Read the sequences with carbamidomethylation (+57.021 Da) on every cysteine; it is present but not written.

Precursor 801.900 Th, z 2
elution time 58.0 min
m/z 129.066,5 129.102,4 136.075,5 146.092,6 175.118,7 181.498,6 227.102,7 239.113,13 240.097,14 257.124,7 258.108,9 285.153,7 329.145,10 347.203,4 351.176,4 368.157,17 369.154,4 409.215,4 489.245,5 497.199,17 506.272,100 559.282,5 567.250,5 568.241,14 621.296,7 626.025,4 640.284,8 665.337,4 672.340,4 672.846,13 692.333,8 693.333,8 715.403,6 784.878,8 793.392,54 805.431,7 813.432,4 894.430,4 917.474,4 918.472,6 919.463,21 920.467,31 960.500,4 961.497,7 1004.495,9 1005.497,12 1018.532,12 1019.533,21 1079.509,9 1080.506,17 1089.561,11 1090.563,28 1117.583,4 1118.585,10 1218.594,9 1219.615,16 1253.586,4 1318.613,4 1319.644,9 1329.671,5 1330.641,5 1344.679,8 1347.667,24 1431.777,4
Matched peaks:
y1 175.118
y3 409.215
y4 506.272
y5 621.296
y6 692.333
y7 805.431
y8 919.463
y9 1018.532
y10 1089.561
y11 1218.594
b2 257.124
y4-NH3 489.245
y12-NH3^2 665.337
b2-H2O 239.113
b2-NH3 240.097
b3-NH3 368.157
b4-NH3 497.199
b5-H2O 567.250
b5-NH3 568.241
b8-NH3 894.430
b10-H2O 1079.509
b10-NH3 1080.506
precursor-NH3^2 793.392
int(QE) 258.108
int(AVN) 285.153
int(QEA) 329.145
Putative peptide: QQQEAVNLADPSFR - confident, 99%
Modified residues: none | Calculated mass: 1601.7798 Da | Bonds covered: 11 of 13 | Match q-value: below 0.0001 | Precursor neutral mass: 1601.785 Da

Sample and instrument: The biological source of the sample is Toxoplasma gondii ME49. Sample conditions: strain: ME49; extract: in-gel tryptic digest. Digestion enzyme: trypsin. Data were collected on Orbitrap Eclipse.